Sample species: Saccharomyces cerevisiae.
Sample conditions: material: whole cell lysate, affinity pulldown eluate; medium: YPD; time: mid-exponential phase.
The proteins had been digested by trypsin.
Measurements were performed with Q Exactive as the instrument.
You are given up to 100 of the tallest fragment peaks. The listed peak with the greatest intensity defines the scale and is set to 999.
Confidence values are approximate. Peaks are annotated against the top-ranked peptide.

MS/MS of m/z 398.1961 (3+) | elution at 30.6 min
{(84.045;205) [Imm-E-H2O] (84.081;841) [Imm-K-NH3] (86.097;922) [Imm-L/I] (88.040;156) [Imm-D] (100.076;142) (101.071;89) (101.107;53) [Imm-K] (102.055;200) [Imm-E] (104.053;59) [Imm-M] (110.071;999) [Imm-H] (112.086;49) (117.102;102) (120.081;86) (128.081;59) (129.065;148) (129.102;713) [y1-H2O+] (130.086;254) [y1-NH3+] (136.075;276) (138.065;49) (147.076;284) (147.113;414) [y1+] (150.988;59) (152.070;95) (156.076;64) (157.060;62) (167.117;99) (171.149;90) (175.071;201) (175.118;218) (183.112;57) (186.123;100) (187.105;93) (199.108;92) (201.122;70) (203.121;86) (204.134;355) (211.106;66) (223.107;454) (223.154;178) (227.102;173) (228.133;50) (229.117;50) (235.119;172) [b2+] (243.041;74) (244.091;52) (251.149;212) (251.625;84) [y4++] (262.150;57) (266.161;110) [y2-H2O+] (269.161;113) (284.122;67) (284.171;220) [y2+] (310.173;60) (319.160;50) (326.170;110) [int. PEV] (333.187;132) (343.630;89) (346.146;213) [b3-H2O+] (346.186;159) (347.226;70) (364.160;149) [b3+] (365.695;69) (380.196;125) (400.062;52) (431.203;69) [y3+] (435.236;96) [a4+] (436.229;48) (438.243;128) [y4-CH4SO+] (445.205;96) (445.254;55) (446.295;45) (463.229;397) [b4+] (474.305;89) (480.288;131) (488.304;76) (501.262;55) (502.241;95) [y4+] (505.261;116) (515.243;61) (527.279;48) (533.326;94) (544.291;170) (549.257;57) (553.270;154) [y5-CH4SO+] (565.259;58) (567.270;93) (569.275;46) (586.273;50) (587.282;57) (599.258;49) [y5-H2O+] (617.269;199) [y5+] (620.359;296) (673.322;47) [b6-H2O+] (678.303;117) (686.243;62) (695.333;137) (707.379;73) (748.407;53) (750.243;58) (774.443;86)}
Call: HPEVLDAM[Oxidation]HK
Probability: 99%
Next best: none close
Elemental formula: C51H81N15O16S
Calculated mass: 1191.5706 Da
Bonds covered: 8 of 9
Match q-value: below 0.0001
From protein: 5-aminolevulinate synthase, mitochondrial (HEM1, P09950)
Position in protein: 129-138
Neutral mass: 1191.566 Da
Order taken from the database: H1-P2
Probable co-eluting peptide: SSSSVSLK, 2+, precursor 397.72. Ions: b2+ 175.071, y3+ 347.226, y4+ 446.295, y5+ 533.326, y6+ 620.359